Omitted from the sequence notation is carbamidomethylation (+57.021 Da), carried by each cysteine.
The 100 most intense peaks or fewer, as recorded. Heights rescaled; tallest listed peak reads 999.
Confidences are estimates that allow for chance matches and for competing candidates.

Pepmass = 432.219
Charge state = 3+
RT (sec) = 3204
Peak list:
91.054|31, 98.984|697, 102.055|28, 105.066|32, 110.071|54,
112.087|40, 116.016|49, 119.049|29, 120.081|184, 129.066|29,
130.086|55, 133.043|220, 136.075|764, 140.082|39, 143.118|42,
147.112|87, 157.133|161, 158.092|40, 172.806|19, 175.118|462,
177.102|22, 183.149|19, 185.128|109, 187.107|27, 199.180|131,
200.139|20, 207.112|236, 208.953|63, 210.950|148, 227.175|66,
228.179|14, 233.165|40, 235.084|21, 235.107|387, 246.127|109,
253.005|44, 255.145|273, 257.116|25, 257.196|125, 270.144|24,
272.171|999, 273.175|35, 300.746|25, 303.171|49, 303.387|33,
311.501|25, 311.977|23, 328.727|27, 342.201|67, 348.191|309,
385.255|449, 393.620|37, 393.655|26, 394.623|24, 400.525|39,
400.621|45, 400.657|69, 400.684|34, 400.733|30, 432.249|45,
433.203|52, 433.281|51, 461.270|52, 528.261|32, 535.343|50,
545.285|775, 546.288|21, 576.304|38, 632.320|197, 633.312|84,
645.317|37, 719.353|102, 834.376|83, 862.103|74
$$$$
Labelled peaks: 272.17 is y2; 545.29 is y4; 136.08 is imm. Y; 175.12 is y1; 385.26 is y3; 235.11 is b2; 348.19 is b3; 255.15 is y2-17; 207.11 is a2; 133.04 is imm. C(cam); 632.32 is y5; 157.13 is AL-28 internal; 199.18 is LL-28 internal; 185.13 is AL internal; 719.35 is y6; 834.38 is y7; 342.20 is LLD internal; 227.18 is LL internal; 461.27 is b4; 433.28 is a4; 158.09 is y1-17; 112.09 is imm. R-17; 576.30 is b5; 645.32 is b6-18; 273.18 is y2 M+1; 528.26 is y4-17; 546.29 is y4 M+1; 228.18 is LL internal M+1
ID: YALLDSSCIPR (prob. 99%)
Chemical formula: C56H91N15O18S; Bonds covered: 9 of 10; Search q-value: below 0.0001; Species: Schistosoma mansoni; Neutral mass: 1293.635 Da; Residues the ladder does not order: Y1-A2

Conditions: The sample material stems from Schistosoma mansoni. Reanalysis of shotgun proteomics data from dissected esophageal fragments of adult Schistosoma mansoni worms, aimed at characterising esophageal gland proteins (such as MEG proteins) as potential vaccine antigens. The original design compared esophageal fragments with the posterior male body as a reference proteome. The sample: material: esophageal fragment of adult worm; time: adult, 45 days after mouse infection. Proteins were subjected to digestion with trypsin. MS used: Q Exactive HF.